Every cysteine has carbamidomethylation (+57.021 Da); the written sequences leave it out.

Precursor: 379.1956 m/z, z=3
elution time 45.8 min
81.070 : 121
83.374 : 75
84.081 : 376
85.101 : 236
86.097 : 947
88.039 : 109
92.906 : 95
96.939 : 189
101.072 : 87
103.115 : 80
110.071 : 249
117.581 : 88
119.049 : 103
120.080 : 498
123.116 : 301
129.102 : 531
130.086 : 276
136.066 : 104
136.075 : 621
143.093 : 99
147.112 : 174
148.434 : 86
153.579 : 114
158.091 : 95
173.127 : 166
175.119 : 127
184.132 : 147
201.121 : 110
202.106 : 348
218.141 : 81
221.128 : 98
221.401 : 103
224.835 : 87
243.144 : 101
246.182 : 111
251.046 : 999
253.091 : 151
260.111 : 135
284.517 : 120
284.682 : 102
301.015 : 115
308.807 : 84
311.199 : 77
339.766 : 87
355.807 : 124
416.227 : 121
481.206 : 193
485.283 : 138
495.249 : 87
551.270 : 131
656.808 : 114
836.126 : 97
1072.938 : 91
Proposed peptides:
* DIHDVYFVK, strong
Modifications: none; Elemental formula: C54H78N12O15; Monoisotopic mass: 1134.5710 Da; Precursor error: -5.3 ppm; Matched intensity: 42%; Cleavages seen: 3 of 8
Fragment ions: y1 147.112, y2 246.182, b4 481.206, b8++ 495.249, y1-H2O 129.102, y1-NH3 130.086, a1 88.039, a2 201.121, imm K-NH3 84.081, imm L/I 86.097, imm H 110.071, imm F 120.080, imm Y 136.075

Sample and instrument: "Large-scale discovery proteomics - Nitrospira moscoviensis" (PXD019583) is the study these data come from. The specimen is from Nitrospira moscoviensis. Deep discovery proteomics of the nitrite-oxidizing bacterium Nitrospira moscoviensis grown on nitrite in a membrane bioreactor, to confirm expression of a genome-scale metabolic model. A soluble/whole-cell protein digest was split into 8 high pH reversed-phase fractions, and a membrane protein fraction was digested with five protease schemes; each was injected in duplicate. The proteins were cleaved with trypsin. Instrument: Q Exactive.